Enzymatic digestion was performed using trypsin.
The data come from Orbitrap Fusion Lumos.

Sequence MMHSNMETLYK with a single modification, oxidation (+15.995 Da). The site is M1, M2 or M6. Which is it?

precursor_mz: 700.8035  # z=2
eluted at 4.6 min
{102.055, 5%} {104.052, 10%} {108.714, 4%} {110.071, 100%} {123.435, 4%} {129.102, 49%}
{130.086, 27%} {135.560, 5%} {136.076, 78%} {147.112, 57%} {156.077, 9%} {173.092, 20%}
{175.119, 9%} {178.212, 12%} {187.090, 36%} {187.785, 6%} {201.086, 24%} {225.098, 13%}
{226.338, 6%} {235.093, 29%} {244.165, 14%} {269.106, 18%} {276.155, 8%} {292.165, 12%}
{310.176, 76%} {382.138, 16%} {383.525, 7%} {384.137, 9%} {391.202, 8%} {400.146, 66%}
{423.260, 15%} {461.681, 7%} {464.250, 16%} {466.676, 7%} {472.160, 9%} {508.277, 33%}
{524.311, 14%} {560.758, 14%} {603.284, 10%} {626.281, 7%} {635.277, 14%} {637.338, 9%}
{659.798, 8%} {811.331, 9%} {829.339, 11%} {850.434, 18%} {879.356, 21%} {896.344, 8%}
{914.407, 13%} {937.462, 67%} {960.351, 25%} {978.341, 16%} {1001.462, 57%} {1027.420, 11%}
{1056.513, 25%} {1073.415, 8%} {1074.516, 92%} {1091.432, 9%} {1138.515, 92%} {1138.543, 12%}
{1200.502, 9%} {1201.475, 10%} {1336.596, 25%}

The modification sits at M6, so the peptide is MMHSNM(+15.99)ETLYK. Take b_3 at 400.146, y_8 at 1001.462 and y_9 at 1138.515: this evidence fits M6 and not M2. Evidence: b_3 at 400.146, y_8 at 1001.462 and y_9 at 1138.515. Fits M6. Does not fit M1.

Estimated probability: 99%
Assigned peaks: 147.11 y_1, 310.18 y_2, 423.26 y_3, 524.31 y_4, 1001.46 y_8, 1138.52 y_9, 635.28 y_10++, 400.15 b_3, 978.34 b_8, 1091.43 b_9, 129.10 y_1-H2O, 130.09 y_1-NH3, 292.17 y_2-H2O, 850.43 y_7-CH4SO, 937.46 y_8-CH4SO, 1074.52 y_9-CH4SO, 560.76 y_9-H2O++, 603.28 y_10-CH4SO++, 626.28 y_10-H2O++, 382.14 b_3-H2O, 1073.42 b_9-H2O, 235.09 a_2, 225.10 HS internal, 269.11 MH internal, 102.06 Imm-E, 104.05 Imm-M, 110.07 Imm-H, 136.08 Imm-Y